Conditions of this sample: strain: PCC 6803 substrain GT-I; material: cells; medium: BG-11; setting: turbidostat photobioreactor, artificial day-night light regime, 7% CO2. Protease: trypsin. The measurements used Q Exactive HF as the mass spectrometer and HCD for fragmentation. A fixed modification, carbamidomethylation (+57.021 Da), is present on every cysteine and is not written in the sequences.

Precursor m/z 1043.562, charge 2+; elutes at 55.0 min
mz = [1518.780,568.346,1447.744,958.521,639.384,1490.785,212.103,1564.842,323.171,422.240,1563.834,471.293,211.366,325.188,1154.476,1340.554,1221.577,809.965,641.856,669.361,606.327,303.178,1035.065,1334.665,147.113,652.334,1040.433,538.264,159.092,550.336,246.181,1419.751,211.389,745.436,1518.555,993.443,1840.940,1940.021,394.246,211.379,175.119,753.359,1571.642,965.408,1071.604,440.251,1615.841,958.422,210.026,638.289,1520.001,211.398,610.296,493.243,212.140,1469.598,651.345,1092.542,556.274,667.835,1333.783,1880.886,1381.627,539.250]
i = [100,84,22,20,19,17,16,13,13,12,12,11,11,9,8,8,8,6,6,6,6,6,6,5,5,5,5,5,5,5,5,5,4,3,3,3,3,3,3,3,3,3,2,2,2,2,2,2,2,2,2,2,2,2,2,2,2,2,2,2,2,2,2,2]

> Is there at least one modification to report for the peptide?
Yes, modified as follows: cyclisation to pyroglutamate on the N-terminus.

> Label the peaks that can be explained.
| m/z | ion |
|---|---|
| 147.113 | y1 |
| 246.181 | y2 |
| 471.293 | y4 |
| 568.346 | y5 |
| 639.384 | y6 |
| 1333.783 | y12 |
| 745.436 | y13++ |
| 809.965 | y14++ |
| 753.359 | b6 |
| 1092.542 | b9 |
| 1221.577 | b10 |
| 1334.665 | b11 |
| 667.835 | b11++ |
| 1447.744 | b12 |
| 1518.780 | b13 |
| 1615.841 | b14 |
| 1840.940 | b16 |
| 1940.021 | b17 |
| 538.264 | b9-NH3++ |
| 1419.751 | a12 |
| 1490.785 | a13 |
| 1035.065 | prec-NH3++ |
| 323.171 | internal PPQ |
| 325.188 | internal PQV |
| 422.240 | internal PPQV |

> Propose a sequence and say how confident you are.
[Gln->pyro-Glu]-QNLEERPIEELIAPPQVK
ID confidence: high

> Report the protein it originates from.
L-glutamate gamma-semialdehyde dehydrogenase (putA, P74275), residues 442 to 459.